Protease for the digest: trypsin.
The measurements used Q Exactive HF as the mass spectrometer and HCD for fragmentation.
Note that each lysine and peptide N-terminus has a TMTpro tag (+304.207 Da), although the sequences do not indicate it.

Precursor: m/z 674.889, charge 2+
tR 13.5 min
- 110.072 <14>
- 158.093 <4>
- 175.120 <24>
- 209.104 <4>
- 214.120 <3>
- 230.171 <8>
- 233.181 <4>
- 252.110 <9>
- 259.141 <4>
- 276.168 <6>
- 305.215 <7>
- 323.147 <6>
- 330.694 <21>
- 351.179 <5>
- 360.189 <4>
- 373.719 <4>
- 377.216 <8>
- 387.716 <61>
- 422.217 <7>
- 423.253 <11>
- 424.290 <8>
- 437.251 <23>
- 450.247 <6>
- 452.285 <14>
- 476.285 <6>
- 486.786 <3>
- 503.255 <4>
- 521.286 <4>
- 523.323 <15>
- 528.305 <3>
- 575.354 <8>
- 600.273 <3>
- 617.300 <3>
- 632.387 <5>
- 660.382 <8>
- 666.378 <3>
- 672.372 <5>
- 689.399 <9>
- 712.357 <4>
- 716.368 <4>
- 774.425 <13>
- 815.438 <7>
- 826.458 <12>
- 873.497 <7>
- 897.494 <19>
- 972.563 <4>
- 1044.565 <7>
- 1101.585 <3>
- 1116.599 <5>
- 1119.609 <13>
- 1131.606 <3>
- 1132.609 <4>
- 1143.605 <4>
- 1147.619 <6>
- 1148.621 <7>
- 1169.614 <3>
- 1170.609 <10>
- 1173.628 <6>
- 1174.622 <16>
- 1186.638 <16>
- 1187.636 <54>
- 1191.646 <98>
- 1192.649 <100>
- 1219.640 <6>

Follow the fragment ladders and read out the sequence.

At charge 2+, a precursor m/z of 674.889 gives a neutral mass of 1347.763 Da.

y series, reading in from the C-terminus, initial value water plus a proton (19.018):
y1 175.120: +156.102 = R
y2 276.168: +101.048 = T
y3 377.216: +101.048 = T
y4 476.285: +99.069 = V
y5 575.354: +99.069 = V
y6 689.399: +114.045 = N
y7 826.458: +137.059 = H
y8 897.494: +71.036 = A
Step from the last y ion to MH+: 451.28 = F with the terminal +304.21

Stepping through the b ions from the N-terminus, beginning from a proton (1.007):
b1 452.285: +451.278 = F with the terminal +304.21
b2 523.323: +71.038 = A
b3 660.382: +137.059 = H
b4 774.425: +114.043 = N
b5 873.497: +99.072 = V
b6 972.563: +99.066 = V
The last b ion falls 358.20 short of MH+ minus water, which corresponds to a stretch that the mass alone does not identify

matched_peptide = FAHNVVTTR; calculated_mass = 1347.758 Da.

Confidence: very strong, 99%
Fragment assignments: 110.07 immonium H, 158.09 y1-NH3+, 175.12 y1+, 259.14 y2-NH3+, 276.17 y2+, 305.22 tag ion, 323.15 int(AHN), 351.18 int(HNV), 360.19 y3-NH3+, 377.22 y3+, 387.72 b4++, 422.22 int(AHNV), 424.29 a1+, 437.25 b5++, 450.25 int(HNVV), 452.29 b1+, 476.29 y4+, 486.79 b6++, 523.32 b2+, 528.31 b7-H2O++, 575.35 y5+, 632.39 a3+, 660.38 b3+, 666.38 parent-NH3++, 672.37 y6-NH3+, 689.40 y6+, 774.43 b4+, 826.46 y7+, 873.50 b5+, 897.49 y8+, 972.56 b6+